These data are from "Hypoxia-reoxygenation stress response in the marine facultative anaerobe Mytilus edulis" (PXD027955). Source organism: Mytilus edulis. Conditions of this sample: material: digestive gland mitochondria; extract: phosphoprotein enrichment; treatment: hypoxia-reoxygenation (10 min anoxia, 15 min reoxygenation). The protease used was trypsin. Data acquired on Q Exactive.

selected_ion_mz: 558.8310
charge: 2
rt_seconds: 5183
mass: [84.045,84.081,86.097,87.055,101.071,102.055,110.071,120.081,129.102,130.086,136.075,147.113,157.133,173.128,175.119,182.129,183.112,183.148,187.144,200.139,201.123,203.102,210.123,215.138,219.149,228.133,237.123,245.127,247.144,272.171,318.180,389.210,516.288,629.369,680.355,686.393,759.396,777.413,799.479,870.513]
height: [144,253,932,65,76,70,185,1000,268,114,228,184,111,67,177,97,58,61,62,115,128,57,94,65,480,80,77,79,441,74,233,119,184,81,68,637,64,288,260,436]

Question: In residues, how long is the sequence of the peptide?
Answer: Residue count: 11.

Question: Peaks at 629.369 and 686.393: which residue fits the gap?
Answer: Observed 57.024, residue mass 57.021, matched to glycine (G).

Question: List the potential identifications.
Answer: VFAIGIGNGIR
Conf.: 0.99
Not ruled out: none close

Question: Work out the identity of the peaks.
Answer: 175.12 y1+ | 516.29 y5+ | 629.37 y6+ | 686.39 y7+ | 799.48 y8+ | 870.51 y9+ | 247.14 b2+ | 318.18 b3+ | 219.15 a2+ | 228.13 int GIG | 86.10 imm. L/I | 87.06 imm. N | 120.08 imm. F

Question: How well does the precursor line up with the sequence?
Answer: The expected m/z is 558.8298, making the error +2.1 ppm.

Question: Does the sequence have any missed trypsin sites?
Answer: Missed cleavages: none.